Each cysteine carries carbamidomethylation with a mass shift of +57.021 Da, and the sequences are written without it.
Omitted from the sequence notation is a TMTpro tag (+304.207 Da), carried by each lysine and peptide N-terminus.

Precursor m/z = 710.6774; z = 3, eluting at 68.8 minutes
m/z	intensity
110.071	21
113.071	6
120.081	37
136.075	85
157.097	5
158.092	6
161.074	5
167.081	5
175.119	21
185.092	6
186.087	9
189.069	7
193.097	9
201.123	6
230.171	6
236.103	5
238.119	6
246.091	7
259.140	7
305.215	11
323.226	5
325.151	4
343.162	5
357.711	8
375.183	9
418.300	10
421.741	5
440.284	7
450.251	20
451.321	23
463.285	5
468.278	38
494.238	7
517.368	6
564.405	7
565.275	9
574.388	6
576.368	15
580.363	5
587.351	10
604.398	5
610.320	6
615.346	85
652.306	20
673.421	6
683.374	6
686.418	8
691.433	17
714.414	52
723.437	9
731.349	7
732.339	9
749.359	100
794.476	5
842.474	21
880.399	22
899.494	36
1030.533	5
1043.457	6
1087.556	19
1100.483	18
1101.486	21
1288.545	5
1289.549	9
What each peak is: [(120.08, "imm(F)"), (136.08, "imm(Y)"), (157.10, "int(PS-CO)"), (158.09, "y_1-NH3"), (161.07, "int(GM-CO)"), (167.08, "int(PS-H2O)"), (175.12, "y_1"), (185.09, "int(PS)"), (186.09, "int(QG)"), (189.07, "int(GM)"), (246.09, "int(GMG)"), (259.14, "y_2-NH3"), (305.22, "tag ion"), (343.16, "int(PSAS)"), (375.18, "y_7^2+"), (440.28, "a_1"), (468.28, "b_1"), (494.24, "y_4"), (565.28, "y_5"), (587.35, "a_2"), (615.35, "b_2"), (652.31, "y_6"), (686.42, "a_3"), (714.41, "b_3"), (731.35, "y_7-H2O"), (732.34, "y_7-NH3"), (749.36, "y_7"), (842.47, "b_4"), (880.40, "y_8"), (899.49, "b_5"), (1030.53, "b_6"), (1043.46, "y_9"), (1087.56, "b_7"), (1100.48, "y_10"), (1101.49, "y_10 isotope"), (1288.55, "y_12")]
Best match: YFVQGMGYMPSASMTR [high, 99%]
PTMs: only the fixed ones | Elemental formula: C88[13C]7H145N21[15N]2O26S3 | Precursor mass error: +1.6 ppm | Intensity explained: 75% | Bond coverage: 13 of 15 | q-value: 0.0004 | From protein: Protein NDRG1 (NDRG1, Q92597) | Location: 307-322 | Organism: Homo sapiens | Order not shown by the fragments: S13-T15

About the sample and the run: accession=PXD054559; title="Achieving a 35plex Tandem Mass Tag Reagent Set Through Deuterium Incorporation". Source species: Homo sapiens. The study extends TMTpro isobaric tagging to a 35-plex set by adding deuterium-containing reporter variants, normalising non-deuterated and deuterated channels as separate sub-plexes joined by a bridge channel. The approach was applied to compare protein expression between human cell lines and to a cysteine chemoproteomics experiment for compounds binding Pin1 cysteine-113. The digesting enzyme was trypsin. Which fragmentation method? HCD.